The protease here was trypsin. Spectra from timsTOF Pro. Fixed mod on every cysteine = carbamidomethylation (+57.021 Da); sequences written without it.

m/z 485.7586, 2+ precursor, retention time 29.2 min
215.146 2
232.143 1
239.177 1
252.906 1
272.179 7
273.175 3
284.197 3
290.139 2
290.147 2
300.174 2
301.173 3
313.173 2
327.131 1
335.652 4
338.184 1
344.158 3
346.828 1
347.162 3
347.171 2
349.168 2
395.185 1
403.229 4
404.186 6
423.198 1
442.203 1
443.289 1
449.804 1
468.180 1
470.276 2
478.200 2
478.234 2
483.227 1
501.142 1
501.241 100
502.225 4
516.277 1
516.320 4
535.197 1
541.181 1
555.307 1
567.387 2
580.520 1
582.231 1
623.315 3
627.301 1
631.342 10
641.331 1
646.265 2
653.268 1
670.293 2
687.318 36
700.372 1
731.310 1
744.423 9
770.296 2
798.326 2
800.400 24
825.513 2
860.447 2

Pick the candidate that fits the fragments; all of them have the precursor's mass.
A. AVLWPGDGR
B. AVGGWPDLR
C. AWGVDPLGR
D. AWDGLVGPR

Option A, AVLWPGDGR. The b and y ions that match come to 9 for A, 2 for B, 1 for C and 0 for D.

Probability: 99%
Peak identities: y2 at 232.143 | b3 at 284.197 | internal PGDG at 327.131 | y6-17(2+) at 335.652 | y6(2+) at 344.158 | y3 at 347.171 | y4 at 404.186 | b4 at 470.276 | y5-18 at 483.227 | y5 at 501.241 | y6-17 at 670.293 | y6 at 687.318 | y7 at 800.400